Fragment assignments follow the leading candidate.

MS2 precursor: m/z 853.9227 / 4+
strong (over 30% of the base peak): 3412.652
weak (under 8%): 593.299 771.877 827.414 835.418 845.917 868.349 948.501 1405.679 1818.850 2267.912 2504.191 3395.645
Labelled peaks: 1405.679 -> y12, 2504.191 -> y21, 835.418 -> y21^3, 771.877 -> y13^2, 948.501 -> b9-H2O
Suggested sequence: KPDENIVLGFGFYNYLHGPNPFNRGIYDR
Chance of being right: 0.60
Neutral mass: 3411.662 Da

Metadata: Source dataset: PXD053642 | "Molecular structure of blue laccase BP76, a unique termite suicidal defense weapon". Origin (species): Neocapritermes taracua. Sample details: material: purified blue laccase BP76 protein; extract: LysC and trypsin digest. The sample was digested using trypsin. The spectra were recorded on timsTOF SCP.